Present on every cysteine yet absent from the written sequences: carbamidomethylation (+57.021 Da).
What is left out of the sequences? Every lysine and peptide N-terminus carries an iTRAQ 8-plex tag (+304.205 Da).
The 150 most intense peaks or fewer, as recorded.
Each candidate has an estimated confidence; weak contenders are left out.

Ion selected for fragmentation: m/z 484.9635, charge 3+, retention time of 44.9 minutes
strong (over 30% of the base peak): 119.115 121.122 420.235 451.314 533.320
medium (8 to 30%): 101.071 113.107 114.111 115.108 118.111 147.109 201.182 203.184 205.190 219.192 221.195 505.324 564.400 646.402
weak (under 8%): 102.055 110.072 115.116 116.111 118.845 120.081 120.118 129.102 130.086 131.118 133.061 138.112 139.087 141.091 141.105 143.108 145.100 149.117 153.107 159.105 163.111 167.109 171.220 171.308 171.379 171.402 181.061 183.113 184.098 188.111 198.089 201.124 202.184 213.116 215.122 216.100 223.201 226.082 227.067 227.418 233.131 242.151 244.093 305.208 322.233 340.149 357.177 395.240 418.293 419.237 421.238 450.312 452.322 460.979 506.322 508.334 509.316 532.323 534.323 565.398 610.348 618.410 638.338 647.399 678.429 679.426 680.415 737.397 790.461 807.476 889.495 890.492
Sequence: DLLQDLK (0.95)
Mods: only the fixed ones | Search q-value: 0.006 | Residues the ladder does not order: none
Marked peaks:
  101.071 imm. Q
  113.107 reporter ion
  114.111 reporter ion
  115.108 reporter ion
  115.116 reporter ion
  116.111 reporter ion
  118.111 reporter ion
  119.115 reporter ion
  120.118 reporter ion
  121.122 reporter ion
  244.093 internal QD
  305.208 cleaved tag
  357.177 internal LQD
  395.240 y4-H2O++
  420.235 b1
  421.238 b1 isotope
  451.314 y1
  452.322 y1 isotope
  505.324 a2
  533.320 b2
  534.323 b2 isotope
  564.400 y2
  565.398 y2 isotope
  618.410 a3
  646.402 b3
  647.399 b3 isotope
  679.426 y3
  790.461 y4-NH3
  807.476 y4
  889.495 b5
  890.492 b5 isotope

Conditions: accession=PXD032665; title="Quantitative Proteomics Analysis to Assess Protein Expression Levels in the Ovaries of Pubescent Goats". organism=Capra hircus. Recorded for this sample: strain: Anhui white goat; material: ovary; itraq mix: prepubertal and pubertal ovaries. The protein sample was treated with trypsin for digestion. The mass spectrometer used for acquisition was Q Exactive HF.